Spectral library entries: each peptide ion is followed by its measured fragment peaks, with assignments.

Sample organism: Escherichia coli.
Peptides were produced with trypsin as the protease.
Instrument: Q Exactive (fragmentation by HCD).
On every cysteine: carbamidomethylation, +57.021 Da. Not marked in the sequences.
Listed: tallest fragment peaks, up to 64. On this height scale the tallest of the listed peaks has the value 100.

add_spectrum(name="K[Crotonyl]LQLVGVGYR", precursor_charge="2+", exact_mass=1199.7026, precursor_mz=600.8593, mz=np.array([101.071, 102.055, 104.053, 110.072, 112.087, 120.081, 129.103, 130.087, 136.076, 147.113, 152.107, 156.077, 158.093, 159.091, 169.134, 173.129, 175.119, 183.149, 185.092, 185.165, 187.108, 197.129, 201.124, 233.164, 242.150, 254.150, 258.145, 282.186, 282.218, 293.186, 300.119, 310.212, 321.157, 325.187, 327.241, 341.219, 378.179, 395.203, 437.252, 438.271, 488.208, 494.273, 534.267, 546.253, 551.293, 650.362, 658.364, 762.358, 763.449, 826.381, 873.496, 874.482, 891.506, 1004.589]), rel_int=np.array([4.9, 2.7, 1.7, 15.1, 1.6, 15.5, 9.1, 3.7, 14.2, 5.5, 100.0, 3.2, 2.7, 1.4, 17.0, 2.1, 9.6, 1.5, 2.2, 2.7, 2.3, 1.9, 2.2, 3.3, 3.9, 1.5, 1.7, 1.0, 55.2, 2.5, 2.4, 16.2, 1.8, 1.6, 1.7, 1.7, 2.4, 7.8, 3.2, 15.5, 2.8, 2.6, 2.2, 1.8, 26.9, 18.8, 1.9, 1.7, 18.9, 1.7, 3.4, 10.4, 42.1, 11.0]), assignment=["imm(Q)", "", "", "", "imm(R-NH3)", "", "", "", "imm(Y)", "", "", "", "y1-NH3", "", "a1", "", "y1", "", "", "", "", "", "", "", "internal-LQ", "", "", "", "a2", "b2-NH3", "", "b2", "y2-NH3", "", "", "internal-QLV", "y3-NH3", "y3", "", "b3", "", "y4", "y5-NH3", "", "y5", "y6", "", "", "y7", "", "", "y8-NH3", "y8", "y9"])
Reliability: firm

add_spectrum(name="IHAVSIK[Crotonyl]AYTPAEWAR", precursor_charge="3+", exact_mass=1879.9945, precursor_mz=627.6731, mz=np.array([101.072, 110.072, 120.081, 129.103, 132.081, 136.076, 141.102, 147.077, 147.113, 152.107, 159.076, 159.092, 166.062, 169.097, 169.134, 171.113, 175.119, 187.087, 199.181, 201.123, 219.149, 223.156, 230.129, 234.124, 237.124, 251.150, 258.123, 263.137, 265.119, 268.166, 280.166, 291.167, 298.140, 308.161, 322.187, 363.203, 365.188, 381.213, 409.251, 421.256, 432.233, 490.277, 508.288, 561.276, 576.270, 603.363, 621.376, 632.315, 638.398, 729.368, 755.374, 771.334, 786.387, 817.492, 830.416, 841.469, 859.416, 884.416, 888.533, 975.467, 993.479, 997.504, 1046.502, 1064.517]), rel_int=np.array([2.1, 9.9, 6.6, 5.4, 2.1, 29.0, 3.2, 2.4, 5.3, 100.0, 2.6, 2.8, 5.6, 4.7, 6.9, 2.1, 8.1, 5.3, 2.2, 3.6, 3.8, 2.8, 4.5, 2.9, 2.3, 10.3, 14.8, 2.9, 3.5, 2.4, 7.5, 3.4, 2.2, 4.1, 9.5, 2.9, 10.5, 23.1, 6.2, 6.0, 4.7, 5.1, 5.5, 4.0, 3.7, 8.3, 6.6, 8.1, 9.8, 43.8, 3.1, 3.4, 3.3, 6.1, 9.9, 2.5, 2.8, 6.1, 8.7, 2.2, 8.6, 4.2, 2.5, 7.3]), assignment=["", "imm(H)", "", "", "", "imm(Y)", "internal-PA-CO", "", "", "", "", "imm(W)", "", "internal-PA", "", "internal-AV", "y1", "", "", "internal-SI", "", "a2", "", "", "internal-YT-CO", "b2", "", "", "internal-YT", "internal-K[Crotonyl]A", "", "", "internal-PAE", "", "b3", "", "y6++", "", "b7++", "b4", "y3", "b5-H2O", "b5", "y4", "", "b6-H2O", "b6", "y5", "", "y6", "", "", "", "b7", "y7", "", "", "", "b8", "y8-H2O", "y8", "", "y9-H2O", "y9"])
Reliability: firm

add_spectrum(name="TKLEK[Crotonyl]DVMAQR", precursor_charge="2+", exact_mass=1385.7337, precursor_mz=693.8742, mz=np.array([110.072, 116.058, 120.081, 128.624, 129.095, 129.102, 134.045, 136.076, 147.114, 152.107, 158.092, 169.133, 175.119, 177.102, 185.129, 186.124, 195.114, 197.165, 205.081, 205.098, 212.140, 213.123, 215.138, 221.128, 225.123, 230.150, 249.123, 268.201, 270.182, 276.134, 281.197, 284.161, 303.179, 312.157, 325.223, 343.234, 369.177, 374.215, 399.224, 409.170, 410.175, 413.204, 414.213, 421.243, 430.216, 431.227, 432.232, 439.258, 472.280, 505.257, 561.291, 604.325, 643.352, 644.345, 684.865, 719.351, 783.415, 798.452, 915.473, 1026.498, 1044.310, 1044.517, 1157.350, 1157.601]), rel_int=np.array([7.4, 1.8, 5.8, 3.0, 1.9, 100.0, 1.5, 4.2, 4.0, 82.1, 1.7, 7.6, 17.8, 1.8, 4.1, 1.9, 3.0, 1.8, 7.2, 4.6, 9.1, 1.5, 3.0, 1.6, 1.7, 35.8, 5.3, 1.5, 9.3, 7.5, 1.7, 23.5, 5.6, 3.1, 9.7, 19.7, 3.2, 10.9, 5.3, 6.7, 8.1, 15.3, 2.0, 1.6, 4.0, 4.6, 9.1, 3.7, 3.3, 12.0, 1.8, 28.7, 13.8, 1.9, 4.6, 25.8, 3.9, 1.7, 32.1, 3.6, 1.8, 44.9, 1.8, 62.9]), assignment=["", "", "", "", "", "", "", "", "", "", "y1-NH3", "", "y1", "", "", "", "", "", "", "", "b2-H2O", "b2-NH3", "", "", "", "b2", "", "", "", "", "", "internal-K[Crotonyl]D-CO", "y2", "internal-K[Crotonyl]D", "b3-H2O", "b3", "", "y3", "", "", "", "", "", "internal-LEK[Crotonyl]-H2O", "internal-VMAQ", "", "", "internal-LEK[Crotonyl]", "b4", "y4", "", "y5", "y10++", "", "precursor-H2O++", "y6", "", "", "y7", "y8-H2O", "", "y8", "", "y9"])
Reliability: firm

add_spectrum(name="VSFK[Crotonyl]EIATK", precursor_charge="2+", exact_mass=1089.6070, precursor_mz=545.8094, mz=np.array([101.071, 110.072, 120.073, 120.081, 129.103, 130.065, 130.087, 134.045, 136.076, 147.113, 152.107, 152.120, 159.092, 159.113, 169.134, 175.119, 185.165, 187.108, 197.128, 207.113, 213.160, 215.139, 225.123, 230.150, 235.108, 242.150, 244.167, 248.161, 249.097, 267.107, 319.198, 326.171, 330.165, 341.218, 344.197, 360.192, 384.166, 396.165, 409.219, 414.178, 430.244, 431.231, 432.282, 439.256, 452.760, 467.206, 473.240, 485.214, 523.263, 560.272, 561.328, 570.303, 586.320, 598.298, 636.348, 739.419, 749.431, 757.446, 761.359, 795.378, 860.471, 877.490, 904.509, 991.547]), rel_int=np.array([10.2, 5.4, 1.6, 29.9, 8.0, 2.1, 6.4, 1.6, 18.7, 10.8, 100.0, 1.7, 3.0, 15.1, 6.6, 10.2, 15.9, 7.4, 1.7, 10.1, 6.1, 2.1, 1.8, 1.6, 1.8, 5.1, 3.3, 10.1, 3.6, 6.4, 8.8, 4.7, 6.0, 6.8, 5.4, 3.0, 3.5, 4.2, 1.7, 8.6, 5.5, 4.2, 6.5, 3.5, 11.3, 6.6, 5.9, 12.4, 9.4, 1.9, 15.1, 1.8, 1.8, 6.9, 14.0, 3.4, 15.6, 17.4, 3.7, 1.7, 1.7, 12.6, 11.6, 15.5]), assignment=["", "", "", "imm(F)", "y1-H2O", "", "y1-NH3", "", "", "y1", "", "", "", "a2", "", "", "", "b2", "", "", "", "", "", "y2-H2O", "", "", "", "y2", "", "", "y3", "", "", "", "", "", "", "", "", "", "", "internal-SFK[Crotonyl]", "y4", "internal-K[Crotonyl]EI", "y7++", "", "internal-FK[Crotonyl]E", "", "", "internal-SFK[Crotonyl]E", "y5", "", "internal-FK[Crotonyl]EI", "", "", "", "", "y6", "", "", "", "", "y7", "y8"])
Reliability: firm

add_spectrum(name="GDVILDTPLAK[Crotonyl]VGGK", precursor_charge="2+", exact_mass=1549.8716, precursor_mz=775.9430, mz=np.array([120.081, 129.102, 130.087, 136.076, 147.113, 152.107, 157.133, 169.134, 173.056, 175.120, 185.129, 185.165, 199.181, 213.159, 214.156, 226.120, 227.176, 229.118, 244.129, 254.151, 261.156, 268.167, 272.124, 282.183, 284.198, 286.139, 300.156, 325.187, 330.167, 339.204, 340.185, 342.205, 355.198, 357.213, 360.224, 367.236, 385.208, 453.273, 470.297, 478.303, 483.259, 531.317, 556.344, 559.335, 577.373, 627.383, 630.385, 694.380, 793.443, 807.461, 826.499, 837.519, 938.573, 955.503, 996.607, 1008.595, 1035.586, 1053.595, 1067.645, 1068.597, 1138.683, 1148.663, 1166.679, 1196.632]), rel_int=np.array([6.5, 7.1, 4.8, 4.7, 9.1, 60.4, 10.1, 9.7, 4.5, 9.3, 17.2, 9.8, 7.9, 7.9, 5.0, 4.3, 7.5, 8.7, 12.9, 4.1, 22.0, 4.8, 100.0, 4.4, 5.5, 9.7, 7.5, 7.6, 5.2, 4.5, 6.5, 4.5, 17.2, 22.4, 20.3, 5.3, 38.9, 5.3, 6.4, 13.6, 6.3, 6.1, 16.1, 7.0, 7.0, 13.6, 5.6, 6.4, 4.3, 4.8, 6.0, 48.8, 20.5, 46.3, 9.1, 5.6, 7.3, 40.7, 8.1, 9.9, 6.0, 4.1, 29.7, 6.6]), assignment=["", "y1-H2O", "y1-NH3", "", "y1", "", "internal-LA-CO", "", "b2", "", "internal-LA", "internal-VI-CO", "internal-IL-CO", "internal-VI", "", "", "internal-IL", "internal-LD", "a3", "", "y3", "internal-AK[Crotonyl]", "b3", "internal-PLA", "", "", "", "", "internal-LDT", "", "", "internal-ILD", "", "a4", "y4", "internal-AK[Crotonyl]V", "b4", "", "", "internal-PLAK[Crotonyl]", "", "", "y5", "", "internal-PLAK[Crotonyl]V", "y6", "", "b14-NH3++", "", "", "", "y8", "y9", "", "", "", "y10-H2O", "y10", "", "", "", "y11-H2O", "y11", ""])
Reliability: firm

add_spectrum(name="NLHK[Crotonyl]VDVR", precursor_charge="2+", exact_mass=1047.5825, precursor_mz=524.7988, mz=np.array([103.076, 110.072, 116.070, 119.049, 120.081, 121.979, 126.092, 129.102, 133.061, 133.086, 136.076, 136.084, 138.066, 147.044, 147.113, 152.107, 158.093, 160.038, 173.092, 175.119, 183.113, 191.963, 200.139, 210.123, 233.138, 241.222, 257.161, 262.039, 274.187, 280.209, 283.144, 295.177, 311.138, 334.187, 347.182, 354.213, 365.193, 366.176, 371.239, 376.708, 386.205, 389.214, 396.800, 411.236, 442.216, 442.278, 442.326, 442.340, 467.772, 472.769, 488.284, 516.292, 548.283, 553.014, 561.313, 589.346, 633.333, 684.404, 717.666, 752.411, 775.407, 821.466]), rel_int=np.array([6.7, 24.2, 2.1, 1.9, 21.0, 1.5, 2.1, 2.8, 5.3, 3.0, 100.0, 1.5, 1.6, 3.0, 1.4, 24.5, 3.1, 1.8, 2.2, 17.8, 2.1, 1.6, 13.6, 1.5, 1.8, 1.5, 2.3, 1.4, 71.2, 1.8, 53.2, 2.0, 7.0, 8.3, 5.3, 2.3, 8.2, 1.9, 6.3, 8.5, 1.9, 1.6, 1.5, 18.6, 2.0, 93.4, 1.7, 1.6, 1.9, 5.7, 5.8, 1.8, 11.2, 1.7, 2.3, 54.2, 2.6, 19.7, 1.6, 21.8, 3.2, 13.3]), assignment=["", "imm(H)", "", "", "", "", "", "", "", "", "", "", "", "", "", "", "y1-NH3", "", "", "y1", "", "", "a2", "b2-H2O", "", "", "y2-NH3", "", "y2", "", "", "", "", "", "b3-H2O", "", "b3", "", "", "", "", "y3", "", "y6++", "", "", "", "", "", "", "y4", "", "internal-HK[Crotonyl]VD", "", "b4", "", "", "y5", "", "", "b6", "y6"])
Reliability: firm